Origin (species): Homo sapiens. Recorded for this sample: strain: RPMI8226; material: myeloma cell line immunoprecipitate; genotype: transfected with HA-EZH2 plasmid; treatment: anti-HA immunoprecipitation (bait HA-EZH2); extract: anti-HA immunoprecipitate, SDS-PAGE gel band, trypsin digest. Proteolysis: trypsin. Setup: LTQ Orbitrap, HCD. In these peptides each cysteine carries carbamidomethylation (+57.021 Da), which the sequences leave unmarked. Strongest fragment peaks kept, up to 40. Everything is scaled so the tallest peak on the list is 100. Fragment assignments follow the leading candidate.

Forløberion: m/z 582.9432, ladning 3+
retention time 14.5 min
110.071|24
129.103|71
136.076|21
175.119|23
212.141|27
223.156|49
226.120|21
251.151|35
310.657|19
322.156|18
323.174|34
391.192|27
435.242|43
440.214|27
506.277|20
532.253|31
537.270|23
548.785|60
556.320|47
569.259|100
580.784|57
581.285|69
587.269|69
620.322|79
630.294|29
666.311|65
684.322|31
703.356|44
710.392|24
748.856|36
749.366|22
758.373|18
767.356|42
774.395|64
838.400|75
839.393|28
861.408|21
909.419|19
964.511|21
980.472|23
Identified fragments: 175.119: y1, 322.156: y2, 435.242: y3, 506.277: y4, 620.322: y5, 767.356: y6, 838.400: y7, 532.253: y9^2+, 580.784: y10^2+, 587.269: b5, 684.322: b6, 391.192: b7^2+, 980.472: b9, 556.320: y5-64, 703.356: y6-64, 774.395: y7-64, 548.785: y10-64^2+, 440.214: b4-18, 569.259: b5-18, 666.311: b6-18, 226.120: int PQ, 323.174: int PPQ, 581.285: y10^2+ isotope
Candidate: EEKAEPPQAM[+15.9949]NALM[+15.9949]R 99%
Formula: C71H119N21O26S2
Mass error: +0.1 ppm
Cleavages seen: 10 of 14
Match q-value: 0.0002
Protein: Interleukin enhancer-binding factor 3 (ILF3, Q12906)
Position in protein: 394-408
Species: Homo sapiens
Neutral mass: 1745.808 Da
Order not fixed by the main ion series: E1-E5